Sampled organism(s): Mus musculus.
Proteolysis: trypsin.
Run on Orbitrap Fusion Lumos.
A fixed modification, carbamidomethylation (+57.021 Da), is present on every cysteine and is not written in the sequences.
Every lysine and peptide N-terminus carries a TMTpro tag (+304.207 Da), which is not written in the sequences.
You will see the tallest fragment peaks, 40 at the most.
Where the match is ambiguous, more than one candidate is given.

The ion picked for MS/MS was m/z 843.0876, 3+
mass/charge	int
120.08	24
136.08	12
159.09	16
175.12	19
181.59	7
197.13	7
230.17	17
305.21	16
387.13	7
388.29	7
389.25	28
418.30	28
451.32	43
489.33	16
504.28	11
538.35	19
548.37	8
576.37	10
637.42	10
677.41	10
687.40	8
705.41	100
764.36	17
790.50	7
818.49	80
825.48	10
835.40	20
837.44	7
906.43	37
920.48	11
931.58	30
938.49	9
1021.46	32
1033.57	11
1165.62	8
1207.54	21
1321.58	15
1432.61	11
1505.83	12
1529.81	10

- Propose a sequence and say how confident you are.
  LASEILM(ox)QNWDAAMEDLTR
Conf.: confident, 99%
Lower-ranked matches: -

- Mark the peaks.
  imm. W 159.09; y1 175.12; intact tag 305.21; y3 389.25; b1 418.30; b2 489.33; y4 504.28; a3 548.37; b3 576.37; a4 677.41; b4-18 687.40; b4 705.41; y6 764.36; a5 790.50; b5 818.49; y7 835.40; y8 906.43; b6 931.58; y9 1021.46; y10 1207.54; y11 1321.58; y12-17 1432.61

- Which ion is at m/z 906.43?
  The peak at m/z 906.43 comes from y8, that is, the last 8 residues (AAMEDLTR), charge 1+.

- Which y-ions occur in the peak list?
  y1, y3, y4, y6, y7, y8, y9, y10 and y11.